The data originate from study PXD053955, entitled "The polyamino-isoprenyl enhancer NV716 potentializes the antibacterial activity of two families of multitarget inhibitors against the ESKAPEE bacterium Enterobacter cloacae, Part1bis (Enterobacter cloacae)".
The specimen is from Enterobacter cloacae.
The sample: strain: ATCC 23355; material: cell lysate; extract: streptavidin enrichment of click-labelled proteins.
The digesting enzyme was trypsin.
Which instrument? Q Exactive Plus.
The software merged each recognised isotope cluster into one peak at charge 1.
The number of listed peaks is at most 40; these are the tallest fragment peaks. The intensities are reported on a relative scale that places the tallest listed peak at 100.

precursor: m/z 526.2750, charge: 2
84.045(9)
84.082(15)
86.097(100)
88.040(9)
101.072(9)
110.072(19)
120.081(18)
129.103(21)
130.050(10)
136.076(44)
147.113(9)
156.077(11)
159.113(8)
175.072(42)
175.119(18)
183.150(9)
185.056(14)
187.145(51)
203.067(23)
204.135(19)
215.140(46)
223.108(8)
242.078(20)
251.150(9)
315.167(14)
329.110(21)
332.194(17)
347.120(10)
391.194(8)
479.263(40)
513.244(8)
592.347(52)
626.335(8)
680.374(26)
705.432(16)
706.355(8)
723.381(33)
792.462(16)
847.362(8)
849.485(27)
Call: DSGSILFQGK, 0.99
Modified residues: none | Molecular formula: C46H74N12O16 | Explained intensity: 61% | Bonds covered: 8 of 9 | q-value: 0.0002 | Precursor neutral mass: 1050.535 Da
Fragment annotation: 147.11 (y1 +K), 204.14 (y2 +G), 332.19 (y3 +Q), 479.26 (y4 +F), 592.35 (y5 +L), 705.43 (y6 +I), 792.46 (y7 +S), 849.49 (y8 +G), 203.07 (b2 +DS), 347.12 (b4 +GS), 129.10 (y1-18), 315.17 (y3-17), 185.06 (b2-18), 242.08 (b3-18), 329.11 (b4-18), 88.04 (a1), 175.07 (a2), 84.05 (Q-17 immonium), 84.08 (K-17 immonium), 86.10 (L/I immonium), 101.07 (Q immonium), 120.08 (F immonium)